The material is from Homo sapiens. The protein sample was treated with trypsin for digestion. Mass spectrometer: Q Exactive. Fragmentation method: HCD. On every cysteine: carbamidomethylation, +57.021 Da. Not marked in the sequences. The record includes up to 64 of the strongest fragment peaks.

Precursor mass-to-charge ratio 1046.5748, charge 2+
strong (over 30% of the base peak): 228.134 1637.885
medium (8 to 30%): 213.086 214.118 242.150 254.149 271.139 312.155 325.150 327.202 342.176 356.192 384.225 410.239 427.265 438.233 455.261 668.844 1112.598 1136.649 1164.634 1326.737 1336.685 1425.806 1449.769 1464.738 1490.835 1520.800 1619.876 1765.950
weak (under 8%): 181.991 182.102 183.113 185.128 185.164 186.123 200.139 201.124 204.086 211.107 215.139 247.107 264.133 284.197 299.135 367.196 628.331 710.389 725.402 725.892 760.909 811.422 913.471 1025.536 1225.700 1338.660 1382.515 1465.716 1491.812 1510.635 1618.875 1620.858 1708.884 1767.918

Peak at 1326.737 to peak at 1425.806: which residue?
The gap amounts to 99.069; the matching residue is valine (V) at residue mass 99.068.

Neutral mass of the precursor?
Multiplying (m/z − 1.00728) by 2 gives a neutral mass of 2091.135 Da.

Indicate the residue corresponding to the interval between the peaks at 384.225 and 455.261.
That is a gap of 71.036, so it matches alanine (A) (residue mass 71.037).

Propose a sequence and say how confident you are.
LNVGAPDVTLRGPSLQGDLAV (confidence 99%)

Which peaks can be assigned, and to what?
m/z 1637.885: y16
m/z 228.134: b2
m/z 342.176: int NVGA
m/z 455.261: b5
m/z 1765.950: y18
m/z 1326.737: y13
m/z 438.233: b5-NH3
m/z 427.265: a5
m/z 271.139: int NVG
m/z 1425.806: y14
m/z 1136.649: b11
m/z 1619.876: y16-H2O
m/z 327.202: b3
m/z 312.155: int PDV
m/z 213.086: int PD
m/z 384.225: b4
m/z 214.118: int NV
m/z 1112.598: y11
m/z 242.150: int LQ
m/z 1490.835: b15
m/z 215.139: int TL
m/z 1620.858: y16-NH3
m/z 183.113: int VT-H2O
m/z 211.107: b2-NH3
m/z 1225.700: y12
m/z 200.139: a2
m/z 201.124: int VT
m/z 186.123: int NV-CO
m/z 185.128: int LA
m/z 367.196: b4-NH3
m/z 1618.875: b16
m/z 284.197: y3-H2O

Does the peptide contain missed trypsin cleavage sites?
1, after R11.